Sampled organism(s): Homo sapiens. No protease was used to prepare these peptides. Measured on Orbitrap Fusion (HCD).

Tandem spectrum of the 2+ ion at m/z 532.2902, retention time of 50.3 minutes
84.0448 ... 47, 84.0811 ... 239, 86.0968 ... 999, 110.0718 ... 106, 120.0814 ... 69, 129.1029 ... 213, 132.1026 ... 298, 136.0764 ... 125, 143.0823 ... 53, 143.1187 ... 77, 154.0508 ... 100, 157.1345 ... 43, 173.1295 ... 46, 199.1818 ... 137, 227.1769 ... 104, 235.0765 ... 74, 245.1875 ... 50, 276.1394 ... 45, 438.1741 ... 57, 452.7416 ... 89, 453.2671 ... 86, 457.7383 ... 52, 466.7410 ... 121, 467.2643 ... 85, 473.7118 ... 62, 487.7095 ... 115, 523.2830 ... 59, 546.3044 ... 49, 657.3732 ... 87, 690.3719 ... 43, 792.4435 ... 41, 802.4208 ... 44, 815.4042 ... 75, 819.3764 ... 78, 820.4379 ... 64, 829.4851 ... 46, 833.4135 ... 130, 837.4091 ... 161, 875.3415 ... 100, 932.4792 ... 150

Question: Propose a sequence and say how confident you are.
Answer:
1. LLM(+15.99)KDESVL | 98%

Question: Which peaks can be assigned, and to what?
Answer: 86.0968 is Imm-L/I, 132.1026 is y1, 84.0811 is Imm-K-NH3, 837.4091 is y7, 932.4792 is b8, 199.1818 is a2, 833.4135 is b7, 466.7410 is b8++, 227.1769 is b2, 815.4042 is b7-H2O, 523.2830 is precursor-H2O++, 457.7383 is b8-H2O++, 84.0448 is Imm-E-H2O, 276.1394 is internal M(+15.99)K, 690.3719 is y6

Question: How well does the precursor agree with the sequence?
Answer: The calculated value is m/z 532.2888, and the resulting error is +2.6 ppm.

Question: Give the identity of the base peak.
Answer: mz=86.0968; ion=Imm-L/I; description=the immonium ion of leucine or isoleucine

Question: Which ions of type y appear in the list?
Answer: y1, y6 and y7.

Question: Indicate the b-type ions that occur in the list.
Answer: b2, b7 and b8.